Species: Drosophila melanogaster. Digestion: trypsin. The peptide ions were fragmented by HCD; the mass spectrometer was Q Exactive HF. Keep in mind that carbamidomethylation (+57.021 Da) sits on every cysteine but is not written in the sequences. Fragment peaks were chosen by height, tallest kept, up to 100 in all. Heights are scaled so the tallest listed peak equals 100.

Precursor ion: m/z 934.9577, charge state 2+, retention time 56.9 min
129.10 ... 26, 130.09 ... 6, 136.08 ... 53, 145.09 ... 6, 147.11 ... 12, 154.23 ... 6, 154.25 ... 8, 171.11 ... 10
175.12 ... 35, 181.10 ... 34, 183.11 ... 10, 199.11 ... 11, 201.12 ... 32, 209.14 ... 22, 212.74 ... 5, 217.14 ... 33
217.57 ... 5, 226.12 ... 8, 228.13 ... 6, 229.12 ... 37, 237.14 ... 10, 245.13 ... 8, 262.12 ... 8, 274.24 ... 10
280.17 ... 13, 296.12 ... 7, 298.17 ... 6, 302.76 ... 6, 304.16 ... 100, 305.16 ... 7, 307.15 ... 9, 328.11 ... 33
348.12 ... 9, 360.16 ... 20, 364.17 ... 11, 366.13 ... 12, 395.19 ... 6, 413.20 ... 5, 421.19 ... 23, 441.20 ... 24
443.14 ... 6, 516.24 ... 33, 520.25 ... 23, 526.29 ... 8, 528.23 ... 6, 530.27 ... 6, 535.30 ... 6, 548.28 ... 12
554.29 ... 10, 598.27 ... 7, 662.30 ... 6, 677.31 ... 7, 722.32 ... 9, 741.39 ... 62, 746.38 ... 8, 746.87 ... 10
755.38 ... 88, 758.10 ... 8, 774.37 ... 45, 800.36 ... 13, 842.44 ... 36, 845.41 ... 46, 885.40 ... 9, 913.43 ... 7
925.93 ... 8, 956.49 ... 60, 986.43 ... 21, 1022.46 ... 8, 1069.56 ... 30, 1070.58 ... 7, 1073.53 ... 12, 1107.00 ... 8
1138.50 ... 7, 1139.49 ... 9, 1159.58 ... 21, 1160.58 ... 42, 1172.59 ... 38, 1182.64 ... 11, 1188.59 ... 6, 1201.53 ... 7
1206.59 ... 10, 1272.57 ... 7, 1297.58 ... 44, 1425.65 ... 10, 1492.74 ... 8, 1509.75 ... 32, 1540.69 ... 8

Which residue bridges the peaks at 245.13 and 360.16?
It works out to 115.03, which fits aspartate (D) (residue mass 115.03).

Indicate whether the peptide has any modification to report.
None.

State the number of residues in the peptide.
Residues: 16.

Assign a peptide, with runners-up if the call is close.
MLDPDDLINTPKPDER - almost certain

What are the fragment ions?
internal-TP-CO = 171.11, y1 = 175.12, internal-TP-H2O = 181.10, internal-TP = 199.11, internal-LD-CO = 201.12, a2 = 217.14, internal-IN = 228.13, internal-LD = 229.12, b2 = 245.13, y2 = 304.16, internal-DPD = 328.11, b3 = 360.16, internal-LDPD = 441.20, y4 = 516.24, y9^2 = 535.30, internal-PDDLI = 554.29, y6 = 741.39, y13-H2O^2 = 746.38, y13-NH3^2 = 746.87, y13^2 = 755.38, b14-H2O^2 = 774.37, b7 = 800.36, y7 = 842.44, b8 = 913.43, y8 = 956.49, y9 = 1069.56, y10 = 1182.64, y13-NH3 = 1492.74, y13 = 1509.75

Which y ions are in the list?
y1, y2, y4, y6, y7, y8, y9, y10 and y13.

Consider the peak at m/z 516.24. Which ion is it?
For m/z 516.24, the assignment is y4: the last 4 residues (PDER), charge 1+.